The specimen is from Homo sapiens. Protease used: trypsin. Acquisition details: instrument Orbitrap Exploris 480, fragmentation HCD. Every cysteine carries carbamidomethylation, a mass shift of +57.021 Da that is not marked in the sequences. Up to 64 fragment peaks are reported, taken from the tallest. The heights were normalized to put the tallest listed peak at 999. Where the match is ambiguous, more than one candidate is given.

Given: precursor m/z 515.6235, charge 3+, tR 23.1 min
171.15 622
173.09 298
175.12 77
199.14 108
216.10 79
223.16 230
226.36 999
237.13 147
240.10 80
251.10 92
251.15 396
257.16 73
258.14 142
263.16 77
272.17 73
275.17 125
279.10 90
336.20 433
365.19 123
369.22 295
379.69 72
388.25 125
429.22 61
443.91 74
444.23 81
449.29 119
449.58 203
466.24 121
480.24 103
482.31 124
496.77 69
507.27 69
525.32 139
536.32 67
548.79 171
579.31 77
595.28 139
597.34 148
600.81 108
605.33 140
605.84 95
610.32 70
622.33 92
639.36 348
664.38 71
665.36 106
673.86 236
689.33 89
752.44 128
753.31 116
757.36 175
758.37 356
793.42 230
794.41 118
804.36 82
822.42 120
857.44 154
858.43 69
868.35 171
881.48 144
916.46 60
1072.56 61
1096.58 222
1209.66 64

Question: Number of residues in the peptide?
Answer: Its length is 13 residues.

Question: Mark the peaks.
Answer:
mz,ion
275.17,y2 +QK
388.25,y3 +L
525.32,y4 +H
263.16,y4^2+
639.36,y5 +N
752.44,y6 +I
881.48,y7 +E
1096.58,y9 +SQ
548.79,y9^2+
1209.66,y10 +L
605.33,y10^2+
673.86,y11^2+ +H
449.58,y11^3+
199.14,b2 +VV
336.20,b3 +H
449.29,b4 +L
536.32,b5 +S
664.38,b6 +Q
793.42,b7 +E
579.31,b10^2+ +INH
257.16,y2-H2O
258.14,y2-NH3
622.33,y5-NH3
171.15,a2
365.19,int(INH)
466.24,int(HLSQ)

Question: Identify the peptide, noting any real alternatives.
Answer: VVHLSQEINHLQK
Confidence in the match: 0.99
Likely co-fragmented peptide: TAVCDIPPR/2 at m/z 514.76, with b2 173.09, y1 175.12, y3 369.22, y4 482.31, y5 597.34, y6 757.36